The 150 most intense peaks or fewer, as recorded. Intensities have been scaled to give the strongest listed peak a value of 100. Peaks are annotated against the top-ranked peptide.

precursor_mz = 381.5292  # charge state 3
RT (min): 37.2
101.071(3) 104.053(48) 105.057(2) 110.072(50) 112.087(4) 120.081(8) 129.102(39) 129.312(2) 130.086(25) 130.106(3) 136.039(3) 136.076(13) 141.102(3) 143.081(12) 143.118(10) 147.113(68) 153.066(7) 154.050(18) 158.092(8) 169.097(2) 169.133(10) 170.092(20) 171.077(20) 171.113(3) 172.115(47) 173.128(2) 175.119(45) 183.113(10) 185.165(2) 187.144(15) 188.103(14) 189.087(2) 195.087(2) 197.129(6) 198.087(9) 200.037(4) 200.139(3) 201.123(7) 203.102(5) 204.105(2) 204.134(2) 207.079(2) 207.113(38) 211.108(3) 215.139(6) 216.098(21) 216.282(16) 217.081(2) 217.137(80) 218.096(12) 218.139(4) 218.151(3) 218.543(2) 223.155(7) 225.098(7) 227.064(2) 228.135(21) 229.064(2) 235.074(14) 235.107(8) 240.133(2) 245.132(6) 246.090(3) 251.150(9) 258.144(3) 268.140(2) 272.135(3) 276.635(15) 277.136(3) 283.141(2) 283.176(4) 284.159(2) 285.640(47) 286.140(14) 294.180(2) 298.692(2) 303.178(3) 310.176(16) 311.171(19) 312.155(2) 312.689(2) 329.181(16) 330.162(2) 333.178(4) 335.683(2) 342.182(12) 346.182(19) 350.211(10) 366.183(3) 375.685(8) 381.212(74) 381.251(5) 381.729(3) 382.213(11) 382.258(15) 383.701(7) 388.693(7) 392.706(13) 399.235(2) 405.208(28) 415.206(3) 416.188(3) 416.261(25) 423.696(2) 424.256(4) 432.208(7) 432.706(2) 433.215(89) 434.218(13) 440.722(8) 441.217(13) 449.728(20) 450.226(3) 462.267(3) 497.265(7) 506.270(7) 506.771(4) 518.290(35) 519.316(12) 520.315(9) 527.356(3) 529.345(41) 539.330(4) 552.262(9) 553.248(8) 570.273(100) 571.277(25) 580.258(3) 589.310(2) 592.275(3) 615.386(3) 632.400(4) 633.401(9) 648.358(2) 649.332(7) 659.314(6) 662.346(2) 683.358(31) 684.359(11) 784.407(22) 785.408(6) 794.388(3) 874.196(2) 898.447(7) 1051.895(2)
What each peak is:
* 175.119 = y1
* 346.182 = y3
* 433.215 = y4
* 570.273 = y5
* 285.640 = y5(2+)
* 683.358 = y6
* 342.182 = y6(2+)
* 784.407 = y7
* 392.706 = y7(2+)
* 898.447 = y8
* 449.728 = y8(2+)
* 506.270 = y9(2+)
* 245.132 = b2
* 158.092 = y1-17
* 272.135 = y2-17
* 415.206 = y4-18
* 416.188 = y4-17
* 552.262 = y5-18
* 553.248 = y5-17
* 276.635 = y5-18(2+)
* 333.178 = y6-18(2+)
* 383.701 = y7-18(2+)
* 440.722 = y8-18(2+)
* 441.217 = y8-17(2+)
* 497.265 = y9-18(2+)
* 217.137 = a2
* 187.144 = internal TL-28
* 188.103 = internal NT-28
* 197.129 = internal TL-18
* 198.087 = internal NT-18
* 200.139 = internal LN-28
* 215.139 = internal TL
* 216.098 = internal NT
* 223.155 = internal LH-28
* 225.098 = internal HS
* 228.135 = internal LN
* 251.150 = internal LH
* 311.171 = internal LNT-18
* 329.181 = internal LNT
* 104.053 = imm(M)
* 110.072 = imm(H)
* 112.087 = imm(R-17)
* 105.057 = imm(M)+i
* 218.139 = a2+i
* 277.136 = y5-18(2+)+i
* 286.140 = y5(2+)+i
* 434.218 = y4+i
* 450.226 = y8(2+)+i
* 506.771 = y9(2+)+i
* 571.277 = y5+i
* 684.359 = y6+i
* 785.408 = y7+i
Top candidate: MLNTLHSGNR
Reliability: near certain
Other possibilities: none
Modifications: none
Elemental formula: C46H79N17O15S
Calculated mass: 1141.5662 Da
Precursor error: -0.4 ppm
Share of listed intensity explained: 52%
Cleavages seen: 8 of 9
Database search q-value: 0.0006
Observed mass: 1141.566 Da
Order taken from the database: G8-N9

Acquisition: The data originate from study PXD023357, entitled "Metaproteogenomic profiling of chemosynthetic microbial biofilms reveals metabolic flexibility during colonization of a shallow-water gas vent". Conditions of this sample: organism: microbial mat metagenome (Epsilon- and Gammaproteobacteria); material: filamentous microbial biofilm; setting: shallow-water marine gas vent, about 3 m depth; extract: total protein, Laemmli buffer and urea, in-gel trypsin digest; method: label-free nanoLC-MS/MS, C18, Q Exactive HF, data-dependent acquisition. Cleavage enzyme: trypsin.